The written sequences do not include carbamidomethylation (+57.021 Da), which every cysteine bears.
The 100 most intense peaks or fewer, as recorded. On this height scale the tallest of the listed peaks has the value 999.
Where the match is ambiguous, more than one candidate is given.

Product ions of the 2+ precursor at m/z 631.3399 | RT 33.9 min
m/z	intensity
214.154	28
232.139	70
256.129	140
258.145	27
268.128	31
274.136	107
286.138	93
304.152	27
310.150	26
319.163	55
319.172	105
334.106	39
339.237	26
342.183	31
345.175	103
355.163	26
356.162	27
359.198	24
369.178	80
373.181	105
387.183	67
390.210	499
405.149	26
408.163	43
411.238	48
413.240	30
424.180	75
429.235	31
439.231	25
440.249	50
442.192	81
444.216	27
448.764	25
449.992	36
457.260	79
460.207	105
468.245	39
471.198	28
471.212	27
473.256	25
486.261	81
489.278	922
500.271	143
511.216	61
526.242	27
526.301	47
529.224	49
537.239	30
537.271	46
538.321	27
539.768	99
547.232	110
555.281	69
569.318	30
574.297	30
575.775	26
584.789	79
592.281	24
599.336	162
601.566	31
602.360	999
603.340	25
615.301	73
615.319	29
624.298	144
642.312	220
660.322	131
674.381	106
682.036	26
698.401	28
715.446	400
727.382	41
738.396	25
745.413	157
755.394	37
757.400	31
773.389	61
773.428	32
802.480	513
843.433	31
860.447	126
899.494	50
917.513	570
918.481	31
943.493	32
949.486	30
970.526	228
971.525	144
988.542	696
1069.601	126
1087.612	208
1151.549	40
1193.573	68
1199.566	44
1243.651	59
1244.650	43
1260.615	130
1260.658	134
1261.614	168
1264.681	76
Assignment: SSVADSLIVASGR
Confidence in the match: near certain, 99%
Modifications: none; Molecular formula: C52H92N16O20; Matched intensity: 67%; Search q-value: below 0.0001
Matched peaks:
y2 +GR 232.139
y3 +S 319.172
y4 +A 390.210
y5 +V 489.278
y6 +I 602.360
y7 +L 715.446
y8 +S 802.480
y9 +D 917.513
y10 +A 988.542
y11 +V 1087.612
b3 +SSV 274.136
b4 +A 345.175
b5 +D 460.207
b6 +S 547.232
b7 +L 660.322
b8 +I 773.389
b10 +VA 943.493
y4-NH3 373.181
y9-H2O 899.494
y10-H2O 970.526
y10-NH3^2 486.261
y11-H2O 1069.601
b3-H2O 256.129
b5-H2O 442.192
b6-H2O 529.224
b7-H2O 642.312
b8-H2O 755.394
a8 745.413
int(SVA) 258.145
int(VAD) 286.138
int(DSLI) 429.235
y10-H2O isotope 971.525

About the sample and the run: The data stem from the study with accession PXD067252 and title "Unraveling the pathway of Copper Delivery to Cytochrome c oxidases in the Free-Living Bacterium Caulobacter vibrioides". Source species: Caulobacter vibrioides NA1000. Experimental condition: strain: NA1000; material: whole cells. Protease used: trypsin. The experiment used timsTOF Pro as its mass spectrometer.